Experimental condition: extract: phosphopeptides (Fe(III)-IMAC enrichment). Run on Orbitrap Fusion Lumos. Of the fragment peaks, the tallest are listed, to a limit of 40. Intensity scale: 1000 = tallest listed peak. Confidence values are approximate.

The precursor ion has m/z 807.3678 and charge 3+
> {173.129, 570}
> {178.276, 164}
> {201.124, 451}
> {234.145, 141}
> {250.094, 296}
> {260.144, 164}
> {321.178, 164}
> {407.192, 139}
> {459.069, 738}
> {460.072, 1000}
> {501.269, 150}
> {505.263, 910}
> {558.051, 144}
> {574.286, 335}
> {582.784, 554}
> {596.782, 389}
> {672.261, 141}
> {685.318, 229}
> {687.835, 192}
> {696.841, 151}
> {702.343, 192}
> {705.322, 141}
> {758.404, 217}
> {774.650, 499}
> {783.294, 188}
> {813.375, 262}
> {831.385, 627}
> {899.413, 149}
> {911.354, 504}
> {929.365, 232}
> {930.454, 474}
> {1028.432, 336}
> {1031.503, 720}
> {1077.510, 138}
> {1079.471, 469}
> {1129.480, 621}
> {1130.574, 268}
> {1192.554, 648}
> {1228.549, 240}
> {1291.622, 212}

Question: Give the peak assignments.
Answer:
- 234.145: y2 +SK
- 321.178: y3 +S
- 505.263: y5 +PS
- 672.261: y6 +S[Phospho]
- 929.365: y8 +EQ
- 1028.432: y9 +V
- 1129.480: y10 +T
- 1228.549: y11 +V
- 260.144: b2 +MK
- 705.322: b6
- 1079.471: b10
- 1192.554: b11 +I
- 596.782: b11++
- 1291.622: b12 +V
- 696.841: b13++ +T
- 574.286: y6-H3PO4
- 702.343: y7-H3PO4
- 783.294: y7-NH3
- 831.385: y8-H3PO4
- 911.354: y8-H2O
- 930.454: y9-H3PO4
- 1031.503: y10-H3PO4
- 1130.574: y11-H3PO4
- 687.835: b13-H2O++
- 173.129: int. VT-CO
- 201.124: int. VT

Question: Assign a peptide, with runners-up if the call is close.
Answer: MKDDSKTDTGIVTVEQS[Phospho]PSSSK (good); or MKDDSKTDTGIVTVEQSPS[Phospho]SSK (speculative)
Too few site-determining ions to place the modification firmly.